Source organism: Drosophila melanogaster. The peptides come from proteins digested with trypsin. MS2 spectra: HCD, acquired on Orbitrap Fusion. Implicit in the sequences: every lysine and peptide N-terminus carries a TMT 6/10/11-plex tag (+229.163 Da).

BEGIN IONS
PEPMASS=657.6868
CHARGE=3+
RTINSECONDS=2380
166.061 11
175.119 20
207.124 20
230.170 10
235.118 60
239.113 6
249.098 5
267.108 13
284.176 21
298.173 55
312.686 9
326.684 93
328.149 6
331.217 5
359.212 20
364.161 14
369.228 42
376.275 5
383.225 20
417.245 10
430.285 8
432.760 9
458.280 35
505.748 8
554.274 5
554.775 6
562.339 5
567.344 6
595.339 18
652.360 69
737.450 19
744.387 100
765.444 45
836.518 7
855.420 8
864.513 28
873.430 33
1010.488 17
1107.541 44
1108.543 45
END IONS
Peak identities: 175.119 y1; 207.124 int PH-CO; 230.170 cleaved tag; 235.118 int PH; 239.113 int HE-CO; 249.098 int HE-H2O; 267.108 int HE; 298.173 b3++; 326.684 b4++; 328.149 int EPT; 331.217 a1; 359.212 b1; 364.161 int PHE; 383.225 b5++; 417.245 y3; 430.285 a2; 432.760 b6++; 458.280 b2; 505.748 y8++; 554.274 y9++; 554.775 y9++ 13C; 567.344 a3; 595.339 b3; 652.360 b4; 737.450 a5; 744.387 y6; 765.444 b5; 836.518 a6; 855.420 y7-H2O; 864.513 b6; 873.430 y7; 1010.488 y8; 1107.541 y9; 1108.543 y9 13C
Best candidate: EVHGIVPHEPTELER (confident)
Elemental formula: C84[13C]4H140N23[15N]O27 | Precursor mass error: -2.0 ppm | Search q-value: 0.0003 | Source protein: Transporter (Dmel\CG10804, B7Z122) | Position in protein: 683-697 | Measured neutral mass: 1970.039 Da | Order not fixed by the main ion series: P10-E12, L13-E14